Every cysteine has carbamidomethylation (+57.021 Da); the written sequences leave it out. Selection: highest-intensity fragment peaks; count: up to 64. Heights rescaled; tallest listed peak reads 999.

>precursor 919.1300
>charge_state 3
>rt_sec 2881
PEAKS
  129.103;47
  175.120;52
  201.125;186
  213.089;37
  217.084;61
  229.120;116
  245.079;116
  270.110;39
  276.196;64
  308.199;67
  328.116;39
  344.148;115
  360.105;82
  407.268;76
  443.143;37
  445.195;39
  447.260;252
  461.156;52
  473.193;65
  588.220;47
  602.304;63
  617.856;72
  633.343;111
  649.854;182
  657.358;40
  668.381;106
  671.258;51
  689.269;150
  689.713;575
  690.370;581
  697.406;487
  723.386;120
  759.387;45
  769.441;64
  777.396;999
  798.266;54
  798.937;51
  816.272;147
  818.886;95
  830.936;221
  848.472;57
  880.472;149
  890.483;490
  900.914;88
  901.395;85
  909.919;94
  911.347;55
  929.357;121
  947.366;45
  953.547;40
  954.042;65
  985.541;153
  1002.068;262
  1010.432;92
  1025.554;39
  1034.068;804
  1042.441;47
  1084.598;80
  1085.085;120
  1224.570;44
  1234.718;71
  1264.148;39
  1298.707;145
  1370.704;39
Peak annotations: [(175.120, "y1+"), (201.125, "a2+"), (229.120, "b2+"), (308.199, "internal PPI"), (344.148, "b3+"), (360.105, "internal DED"), (407.268, "internal PPIV"), (445.195, "a4+"), (461.156, "internal DEDT"), (473.193, "b4+"), (588.220, "b5+"), (602.304, "internal PGTM(ox)AK"), (617.856, "y13-CH4SO++"), (649.854, "y13++"), (671.258, "b6-H2O+"), (689.269, "b6+"), (697.406, "y7+"), (723.386, "y14++"), (798.937, "y16-CH4SO++"), (830.936, "y16++"), (848.472, "y17-CH4SO++"), (880.472, "y17++"), (953.547, "y19-CH4SO++"), (954.042, "y19-CH4SO++ isotope"), (985.541, "y19++"), (1002.068, "y20-CH4SO++"), (1034.068, "y20++"), (1084.598, "y21++"), (1264.148, "y24++"), (1298.707, "y13+")]
Suggested sequence: DLDEDTPPIVSQFPGTM(ox)AKPPGSLAR
Confidence in the match: 0.90
Mass error: +5.3 ppm; Intensity explained: 45%; Bond coverage: 12 of 25; Organism: Homo sapiens; Measured neutral mass: 2754.368 Da; Order not fixed by the main ion series: D1-L2, P8-I9, S11-Q12, P14-K19, P20-A25

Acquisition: Biological source: Homo sapiens. The spectra were recorded with HCD fragmentation.